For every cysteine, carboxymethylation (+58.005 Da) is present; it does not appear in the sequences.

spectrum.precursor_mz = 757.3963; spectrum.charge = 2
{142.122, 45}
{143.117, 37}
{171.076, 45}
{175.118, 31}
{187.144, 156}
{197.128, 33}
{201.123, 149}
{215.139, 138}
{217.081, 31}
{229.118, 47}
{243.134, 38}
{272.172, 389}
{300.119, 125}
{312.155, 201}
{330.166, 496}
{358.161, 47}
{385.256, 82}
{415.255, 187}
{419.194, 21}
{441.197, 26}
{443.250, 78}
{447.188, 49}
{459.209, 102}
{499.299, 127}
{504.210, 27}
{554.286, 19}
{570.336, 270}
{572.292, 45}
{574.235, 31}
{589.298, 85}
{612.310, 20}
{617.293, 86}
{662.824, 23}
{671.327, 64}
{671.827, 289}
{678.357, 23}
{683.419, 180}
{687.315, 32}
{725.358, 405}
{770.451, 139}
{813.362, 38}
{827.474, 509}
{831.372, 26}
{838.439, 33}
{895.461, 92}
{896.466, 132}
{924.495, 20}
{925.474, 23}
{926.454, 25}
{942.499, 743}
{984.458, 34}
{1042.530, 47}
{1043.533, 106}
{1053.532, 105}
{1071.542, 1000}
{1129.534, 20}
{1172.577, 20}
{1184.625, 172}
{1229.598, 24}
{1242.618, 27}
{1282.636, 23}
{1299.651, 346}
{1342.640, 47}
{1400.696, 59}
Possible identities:
1. IEEVSENGGLTLPR - moderate
Observed mass: 1512.778 Da
Labelled peaks: 175.118: y1 | 215.139: a2 | 243.134: b2 | 272.172: y2 | 385.256: y3 | 687.315: b6 | 827.474: y8 | 1043.533: y10 | 1129.534: b11 | 1242.618: b12 | 1400.696: y13

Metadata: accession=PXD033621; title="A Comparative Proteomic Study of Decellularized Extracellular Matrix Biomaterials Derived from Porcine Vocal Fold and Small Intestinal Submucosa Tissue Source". Biological source: Sus scrofa. Digestion enzyme: trypsin. Mass spectrometer: Orbitrap Fusion.